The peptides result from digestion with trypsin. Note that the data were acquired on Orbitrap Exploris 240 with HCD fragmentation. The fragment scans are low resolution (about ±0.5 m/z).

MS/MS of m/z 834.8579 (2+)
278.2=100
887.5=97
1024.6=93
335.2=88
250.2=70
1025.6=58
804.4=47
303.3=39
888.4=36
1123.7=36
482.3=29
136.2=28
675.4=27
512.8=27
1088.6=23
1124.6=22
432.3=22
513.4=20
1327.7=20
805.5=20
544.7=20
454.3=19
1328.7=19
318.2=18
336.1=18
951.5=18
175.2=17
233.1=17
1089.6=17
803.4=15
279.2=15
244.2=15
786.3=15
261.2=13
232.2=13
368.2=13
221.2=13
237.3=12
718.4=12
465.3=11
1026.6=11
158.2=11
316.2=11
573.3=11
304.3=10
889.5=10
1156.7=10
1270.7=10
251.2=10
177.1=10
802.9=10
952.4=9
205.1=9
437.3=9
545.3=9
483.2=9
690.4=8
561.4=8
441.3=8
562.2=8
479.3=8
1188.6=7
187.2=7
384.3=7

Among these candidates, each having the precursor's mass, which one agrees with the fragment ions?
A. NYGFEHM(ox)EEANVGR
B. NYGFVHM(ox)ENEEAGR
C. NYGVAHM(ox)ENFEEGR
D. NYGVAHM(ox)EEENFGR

The answer is B. b and y ions with a match: 7 for A, 14 for B, 4 for C and 4 for D.

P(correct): 0.99
Explained peaks:
- 175.2: y(1)
- 232.2: y(2)
- 303.3: y(3)
- 432.3: y(4)
- 561.4: y(5)
- 675.4: y(6)
- 804.4: y(7)
- 951.5: y(8)
- 1088.6: y(9)
- 544.7: y(9)++
- 278.2: b(2)
- 335.2: b(3)
- 482.3: b(4)
- 718.4: b(6)
- 158.2: y(1)-NH3
- 261.2: b(2)-NH3
- 318.2: b(3)-NH3
- 465.3: b(4)-NH3
- 250.2: a(2)
- 454.3: a(4)
- 690.4: a(6)
- 136.2: Y immonium
- 483.2: b(4) M+1
- 805.5: y(7) M+1
- 952.4: y(8) M+1
- 1089.6: y(9) M+1